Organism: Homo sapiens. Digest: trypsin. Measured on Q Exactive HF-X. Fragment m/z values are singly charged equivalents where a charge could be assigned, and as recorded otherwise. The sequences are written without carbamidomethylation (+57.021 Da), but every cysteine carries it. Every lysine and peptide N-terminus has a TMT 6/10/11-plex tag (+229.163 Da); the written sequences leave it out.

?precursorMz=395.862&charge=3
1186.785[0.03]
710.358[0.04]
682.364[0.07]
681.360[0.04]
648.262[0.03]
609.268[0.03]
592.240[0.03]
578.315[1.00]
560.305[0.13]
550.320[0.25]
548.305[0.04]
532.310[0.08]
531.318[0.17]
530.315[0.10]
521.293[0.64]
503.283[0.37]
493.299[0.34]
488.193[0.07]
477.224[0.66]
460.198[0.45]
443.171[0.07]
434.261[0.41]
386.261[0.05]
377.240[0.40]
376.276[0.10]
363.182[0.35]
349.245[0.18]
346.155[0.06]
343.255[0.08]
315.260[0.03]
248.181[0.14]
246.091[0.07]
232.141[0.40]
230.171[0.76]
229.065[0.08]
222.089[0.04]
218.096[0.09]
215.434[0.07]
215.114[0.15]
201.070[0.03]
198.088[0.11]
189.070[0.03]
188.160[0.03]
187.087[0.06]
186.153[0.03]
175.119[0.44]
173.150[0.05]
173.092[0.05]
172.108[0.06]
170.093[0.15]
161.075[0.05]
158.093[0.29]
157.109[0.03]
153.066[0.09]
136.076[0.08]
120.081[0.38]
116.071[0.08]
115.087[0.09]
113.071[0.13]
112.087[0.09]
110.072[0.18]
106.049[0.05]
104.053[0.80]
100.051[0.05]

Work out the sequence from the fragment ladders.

At charge 3+, a precursor m/z of 395.862 gives a neutral mass of 1184.564 Da.

y series read C-terminus first; origin at water plus a proton (19.018):
y1 175.119: +156.101 = R
y2 232.141: +57.022 = G
y3 363.182: +131.041 = M
y4 477.224: +114.042 = N
End of the y ladder to MH+: 708.35 = unidentified residues

b fragments, read from the N-terminus, starting with one proton (1.007):
b1 377.240: +376.233 = F with the terminal +229.16
b2 434.261: +57.021 = G
b3 521.293: +87.032 = S
b4 578.315: +57.022 = G

The complement of y 477.224 lies 131.04 from b 578.315: M

The match is the peptide FGSGMNMGR. Its calculated mass is 1184.563 Da.

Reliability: confident, 99%
Marked peaks:
* 175.12 = y1
* 232.14 = y2
* 363.18 = y3
* 477.22 = y4
* 377.24 = b1
* 434.26 = b2
* 521.29 = b3
* 578.32 = b4
* 157.11 = y1-H2O
* 158.09 = y1-NH3
* 215.11 = y2-NH3
* 346.16 = y3-NH3
* 460.20 = y4-NH3
* 648.26 = y6-NH3
* 503.28 = b3-H2O
* 560.31 = b4-H2O
* 349.25 = a1
* 493.30 = a3
* 550.32 = a4
* 161.08 = GM-CO internal
* 189.07 = GM internal
* 218.10 = MN-CO internal
* 246.09 = MN internal
* 104.05 = Imm-M
* 112.09 = Imm-R-NH3
* 120.08 = Imm-F
* 230.17 = intact tag